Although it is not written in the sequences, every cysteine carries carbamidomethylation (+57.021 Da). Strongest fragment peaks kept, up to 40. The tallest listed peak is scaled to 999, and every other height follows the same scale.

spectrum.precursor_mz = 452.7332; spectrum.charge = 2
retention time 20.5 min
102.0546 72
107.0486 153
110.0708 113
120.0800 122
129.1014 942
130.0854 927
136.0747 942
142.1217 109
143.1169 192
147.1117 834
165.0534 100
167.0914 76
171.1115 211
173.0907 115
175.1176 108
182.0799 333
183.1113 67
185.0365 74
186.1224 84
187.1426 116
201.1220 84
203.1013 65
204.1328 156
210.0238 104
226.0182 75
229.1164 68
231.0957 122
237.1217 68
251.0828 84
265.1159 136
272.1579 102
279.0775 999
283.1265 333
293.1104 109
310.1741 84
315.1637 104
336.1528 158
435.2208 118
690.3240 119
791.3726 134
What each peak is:
* 129.1014 = y1-H2O
* 130.0854 = y1-NH3
* 147.1117 = y1
* 204.1328 = y2
* 791.3726 = y7
* 690.3240 = y6
* 187.1426 = a2
* 315.1637 = y3-H2O
* 186.1224 = y2-H2O
* 102.0546 = immonium E
Proposed sequence: ITEVEEGK - almost certain
Formula: C38H65N9O16; Error: -3.4 ppm; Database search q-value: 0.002; Protein match: Bm6398, isoform b (Bm6398, A0A0J9XUJ1); Position in protein: 205-212; Taxon: Brugia malayi; Measured neutral mass: 903.452 Da

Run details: The sample originates from Brugia malayi. The enzyme used for digestion was trypsin. Run on Q Exactive, fragmented with HCD.